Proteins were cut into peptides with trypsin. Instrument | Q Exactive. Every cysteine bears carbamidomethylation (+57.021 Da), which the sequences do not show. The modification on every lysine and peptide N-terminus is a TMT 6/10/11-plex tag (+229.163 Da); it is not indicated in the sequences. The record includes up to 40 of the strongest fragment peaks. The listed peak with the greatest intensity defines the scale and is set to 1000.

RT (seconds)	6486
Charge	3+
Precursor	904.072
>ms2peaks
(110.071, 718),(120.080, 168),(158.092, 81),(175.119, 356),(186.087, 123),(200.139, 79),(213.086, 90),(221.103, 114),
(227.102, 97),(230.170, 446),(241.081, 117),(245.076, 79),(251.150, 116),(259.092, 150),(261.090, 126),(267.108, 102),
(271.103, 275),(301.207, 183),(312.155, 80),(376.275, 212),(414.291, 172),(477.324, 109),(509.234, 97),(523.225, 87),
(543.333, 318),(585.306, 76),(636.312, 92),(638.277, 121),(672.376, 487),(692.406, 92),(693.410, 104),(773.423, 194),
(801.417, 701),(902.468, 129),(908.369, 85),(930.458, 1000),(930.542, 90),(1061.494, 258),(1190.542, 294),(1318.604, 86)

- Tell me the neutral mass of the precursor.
  It comes to 2709.194 Da, via (m/z − 1.00728) × 3.

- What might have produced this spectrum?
  ALEEEEMEQVGQAEHLEEEHD, 99%

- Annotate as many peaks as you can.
  930.46 (b6) | 110.07 (immonium H) | 801.42 (b5) | 672.38 (b4) | 230.17 (intact tag) | 543.33 (b3) | 1190.54 (b8) | 271.10 (y2) | 1061.49 (b7) | 773.42 (a5) | 301.21 (b1) | 414.29 (b2) | 259.09 (internal EE) | 902.47 (a6) | 261.09 (internal EM) | 186.09 (internal GQ) | 241.08 (internal EE-18) | 251.15 (internal HL) | 267.11 (internal EH) | 509.23 (internal EHLE) | 1318.60 (b9) | 908.37 (y7) | 158.09 (internal GQ-28)

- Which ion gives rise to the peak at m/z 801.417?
  m/z 801.417 is labelled b5, which refers to the first 5 residues (ALEEE), charge 1+.

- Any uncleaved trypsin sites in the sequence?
  Zero missed sites.

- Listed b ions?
  b1, b2, b3, b4, b5, b6, b7, b8 and b9.